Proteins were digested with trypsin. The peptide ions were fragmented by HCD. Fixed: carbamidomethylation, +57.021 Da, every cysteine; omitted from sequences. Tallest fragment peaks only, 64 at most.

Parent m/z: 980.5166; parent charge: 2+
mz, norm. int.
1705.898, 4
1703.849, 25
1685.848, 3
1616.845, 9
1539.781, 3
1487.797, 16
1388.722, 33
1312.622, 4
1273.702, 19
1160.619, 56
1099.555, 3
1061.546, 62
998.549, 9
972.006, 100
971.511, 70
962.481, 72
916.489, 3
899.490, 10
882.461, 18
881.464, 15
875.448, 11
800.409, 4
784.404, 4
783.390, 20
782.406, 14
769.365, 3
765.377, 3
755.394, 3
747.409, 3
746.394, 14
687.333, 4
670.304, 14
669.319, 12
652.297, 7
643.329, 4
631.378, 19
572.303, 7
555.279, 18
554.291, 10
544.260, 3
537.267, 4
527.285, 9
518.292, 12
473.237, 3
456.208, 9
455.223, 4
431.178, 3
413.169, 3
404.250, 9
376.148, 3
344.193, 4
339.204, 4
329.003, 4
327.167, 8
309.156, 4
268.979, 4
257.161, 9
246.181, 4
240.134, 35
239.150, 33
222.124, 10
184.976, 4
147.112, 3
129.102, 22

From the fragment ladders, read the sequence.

Precursor at m/z 980.5166 and 2+, hence neutral mass 1959.019 Da.

y ladder, read from the C-terminal end, beginning with water plus a proton (19.018):
y1 147.112: +128.094 = K
y2 246.181: +99.069 = V
y4 404.250: +158.069 = a gap that could be A + S, or G + T
y5 518.292: +114.042 = N
y6 631.378: +113.086 = L/I
y7 746.394: +115.016 = D
y8 875.448: +129.054 = E
y9 962.481: +87.033 = S
y10 1061.546: +99.065 = V
y11 1160.619: +99.073 = V
y12 1273.702: +113.083 = L/I
y13 1388.722: +115.020 = D
y14 1487.797: +99.075 = V
y15 1616.845: +129.048 = E
Taking the last y ion from MH+ leaves 343.18 = a stretch of undetermined residues

b-ion ladder, read starting at the N-terminus, from a single proton (1.007):
b2 257.161: +256.154 = a gap that could be K + Q
b3 344.193: +87.032 = S
b4 473.237: +129.044 = E
b5 572.303: +99.066 = V
b6 687.333: +115.030 = D
b7 800.409: +113.076 = L/I
b8 899.490: +99.081 = V
b9 998.549: +99.059 = V

Partial sequence: [256.154 Da]SEVDLVVSEDLN[158.069 Da]VK. L stands for leucine or isoleucine, which have the same mass.

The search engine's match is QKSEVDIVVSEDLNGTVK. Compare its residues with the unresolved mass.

QK accounts for the 256.154 gap (calc. 256.154).
GT accounts for the 158.069 gap (calc. 158.069).
Whole peptide: calculated 1959.016 Da, measured 1959.019.

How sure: 0.99
What each peak is: 972.006 is precursor-17^2+, 962.481 is y9, 971.511 is precursor-18^2+, 1061.546 is y10, 1160.619 is y11, 240.134 is b2-17, 1388.722 is y13, 239.150 is b2-18, 1703.849 is y16, 129.102 is y1-18, 783.390 is b7-17, 1273.702 is y12, 631.378 is y6, 882.461 is b8-17, 555.279 is b5-17, 1487.797 is y14, 881.464 is b8-18, 670.304 is b6-17, 746.394 is y7, 782.406 is b7-18, 669.319 is b6-18, 518.292 is y5, 875.448 is y8, 554.291 is b5-18, 899.490 is b8, 257.161 is b2, 1616.845 is y15, 404.250 is y4, 456.208 is b4-17, 998.549 is b9, 327.167 is b3-17, 572.303 is b5, 687.333 is b6, 800.409 is b7, 344.193 is b3, 1312.622 is b12-17, 246.181 is y2, 455.223 is b4-18, 916.489 is y17^2+, 1685.848 is y16-18, 473.237 is b4, 147.112 is y1, 431.178 is SEVD internal